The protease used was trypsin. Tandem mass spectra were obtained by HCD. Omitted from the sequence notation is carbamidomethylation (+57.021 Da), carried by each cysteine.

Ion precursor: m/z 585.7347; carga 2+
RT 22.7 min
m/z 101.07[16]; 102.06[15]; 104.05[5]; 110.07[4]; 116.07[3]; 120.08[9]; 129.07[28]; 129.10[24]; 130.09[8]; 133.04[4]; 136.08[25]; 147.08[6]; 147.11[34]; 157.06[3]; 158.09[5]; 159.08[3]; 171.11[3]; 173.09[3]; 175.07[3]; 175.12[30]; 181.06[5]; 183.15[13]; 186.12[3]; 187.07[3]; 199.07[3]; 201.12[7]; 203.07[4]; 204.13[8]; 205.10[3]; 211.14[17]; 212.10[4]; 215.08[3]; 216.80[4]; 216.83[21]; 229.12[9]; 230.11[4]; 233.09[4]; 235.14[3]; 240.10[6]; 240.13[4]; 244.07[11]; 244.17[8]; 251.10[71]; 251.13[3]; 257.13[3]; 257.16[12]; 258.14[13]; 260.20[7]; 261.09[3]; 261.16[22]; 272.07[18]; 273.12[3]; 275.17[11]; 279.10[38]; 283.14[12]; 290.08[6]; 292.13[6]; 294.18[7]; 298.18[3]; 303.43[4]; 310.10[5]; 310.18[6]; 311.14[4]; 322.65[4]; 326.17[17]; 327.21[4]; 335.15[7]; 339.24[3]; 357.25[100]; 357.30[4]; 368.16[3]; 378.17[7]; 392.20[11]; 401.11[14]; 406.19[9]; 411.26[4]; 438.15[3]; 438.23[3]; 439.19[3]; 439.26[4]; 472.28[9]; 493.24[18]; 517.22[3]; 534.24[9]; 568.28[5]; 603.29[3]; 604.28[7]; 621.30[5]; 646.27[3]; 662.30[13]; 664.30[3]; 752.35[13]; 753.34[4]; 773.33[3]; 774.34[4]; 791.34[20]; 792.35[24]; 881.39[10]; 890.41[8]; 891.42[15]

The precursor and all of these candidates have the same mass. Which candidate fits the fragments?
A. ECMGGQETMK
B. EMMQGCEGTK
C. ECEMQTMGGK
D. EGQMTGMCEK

ECEMQTMGGK, labeled C.

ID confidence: very high
Assigned peaks:
| m/z | ion |
|---|---|
| 101.07 | imm. Q |
| 102.06 | a1 |
| 104.05 | imm. M |
| 129.10 | y1-H2O |
| 130.09 | y1-NH3 |
| 133.04 | imm. C(cam) |
| 147.11 | y1 |
| 186.12 | y2-H2O |
| 204.13 | y2 |
| 261.16 | y3 |
| 272.07 | b2-H2O |
| 290.08 | b2 |
| 368.16 | y7-NH3^2+ |
| 392.20 | y4 |
| 401.11 | b3-H2O |
| 493.24 | y5 |
| 603.29 | y6-H2O |
| 604.28 | y6-NH3 |
| 621.30 | y6 |
| 752.35 | y7 |
| 881.39 | y8 |